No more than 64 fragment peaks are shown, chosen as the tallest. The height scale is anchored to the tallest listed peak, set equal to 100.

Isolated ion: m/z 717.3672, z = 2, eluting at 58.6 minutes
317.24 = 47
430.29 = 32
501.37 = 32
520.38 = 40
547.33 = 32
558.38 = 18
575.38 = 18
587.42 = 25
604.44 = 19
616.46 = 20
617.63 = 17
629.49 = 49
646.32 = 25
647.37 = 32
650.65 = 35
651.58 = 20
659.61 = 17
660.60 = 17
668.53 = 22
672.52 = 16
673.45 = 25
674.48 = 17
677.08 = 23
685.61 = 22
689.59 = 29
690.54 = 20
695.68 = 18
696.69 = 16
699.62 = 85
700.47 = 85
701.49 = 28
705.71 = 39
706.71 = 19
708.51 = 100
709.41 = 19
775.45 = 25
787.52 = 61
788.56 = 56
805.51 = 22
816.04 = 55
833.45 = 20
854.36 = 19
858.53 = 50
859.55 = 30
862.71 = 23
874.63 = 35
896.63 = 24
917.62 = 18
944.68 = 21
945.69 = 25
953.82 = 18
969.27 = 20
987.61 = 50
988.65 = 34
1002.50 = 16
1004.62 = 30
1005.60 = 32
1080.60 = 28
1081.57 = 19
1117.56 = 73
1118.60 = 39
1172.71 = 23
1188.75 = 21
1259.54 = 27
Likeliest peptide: MMALEAASQAIAAR (firm, 99%)
Modifications: none | Calculated monoisotopic mass: 1432.7167 Da | Precursor error: +2.2 ppm | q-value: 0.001 | Species: Butyrivibrio fibrisolvens | Measured neutral mass: 1432.720 Da | Residues whose order the peaks leave open: M1-L4, A7-S8
Annotated peaks:
708.51  p-H2O²⁺
1117.56  b(11)
787.52  y(8)
858.53  y(9)
987.61  y(10)
629.49  y(6)
317.24  y(3)
1118.60  b(11) iso1
988.65  y(10) iso1
647.37  b(6)
501.37  y(5)
430.29  y(4)
859.55  y(9) iso1
1004.62  b(10)
1259.54  b(13)
805.51  b(8)
1188.75  b(12)
558.38  b(5)-H2O

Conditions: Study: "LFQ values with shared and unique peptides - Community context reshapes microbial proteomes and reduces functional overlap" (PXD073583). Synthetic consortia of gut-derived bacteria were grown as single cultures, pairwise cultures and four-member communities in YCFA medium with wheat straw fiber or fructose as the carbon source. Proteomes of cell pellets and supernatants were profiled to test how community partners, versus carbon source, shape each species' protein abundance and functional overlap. Cell pellets sonicated, proteins separated by SDS-PAGE with in-gel digestion, or S-Trap plus basic pH reversed-phase fractionation for pairwise pellets; supernatants enriched with StrataClean beads then gel. C18 nanoLC, CID data-dependent MS/MS on LTQ Orbitrap, Velos Pro or Elite. Sample details: medium: YCFA medium. Peptides were generated by digestion with trypsin. The method of fragmentation was CID. MS2 resolution: low (0.5 m/z tolerance).